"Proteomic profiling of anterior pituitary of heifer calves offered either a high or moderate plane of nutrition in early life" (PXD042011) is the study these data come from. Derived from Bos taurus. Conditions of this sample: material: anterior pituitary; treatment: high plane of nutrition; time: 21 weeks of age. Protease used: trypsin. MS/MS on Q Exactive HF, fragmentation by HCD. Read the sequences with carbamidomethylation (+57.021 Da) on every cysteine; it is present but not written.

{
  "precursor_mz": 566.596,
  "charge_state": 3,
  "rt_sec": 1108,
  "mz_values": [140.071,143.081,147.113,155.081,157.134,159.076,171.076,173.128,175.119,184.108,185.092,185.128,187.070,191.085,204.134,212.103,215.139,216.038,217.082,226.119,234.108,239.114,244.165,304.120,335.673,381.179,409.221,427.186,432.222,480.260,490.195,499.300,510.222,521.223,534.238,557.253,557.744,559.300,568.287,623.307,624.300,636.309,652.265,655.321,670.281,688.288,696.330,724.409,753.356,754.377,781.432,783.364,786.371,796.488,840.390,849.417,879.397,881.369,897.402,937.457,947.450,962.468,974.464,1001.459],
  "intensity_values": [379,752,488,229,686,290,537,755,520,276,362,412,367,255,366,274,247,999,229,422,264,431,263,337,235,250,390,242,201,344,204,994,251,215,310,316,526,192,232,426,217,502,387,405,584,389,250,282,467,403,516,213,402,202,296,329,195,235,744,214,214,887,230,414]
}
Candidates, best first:
1) THSTSSSIGSGESAFSR (0.99)
PTMs: none
Calculated monoisotopic mass: 1696.7653 Da
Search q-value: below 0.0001
Neutral mass: 1696.766 Da
Order not fixed by the main ion series: T1-H2, S3-T4, E12-S13, F15-S16
Matched peaks: 175.119: y1, 239.114: b2, 409.221: y3, 427.186: b4, 480.260: y4, 557.253: b12-H2O++, 636.309: y13++, 670.281: b7-H2O, 688.288: b7, 696.330: y6, 753.356: y7, 783.364: b8-H2O, 840.390: y8, 879.397: y9-H2O, 897.402: y9
Further peaks fit a co-eluting peptide: APSRQDVYGPQPQVR (3+, m/z 566.63): 499.300: y4, 655.321: b6, 724.409: y6, 781.432: y7, 974.464: b9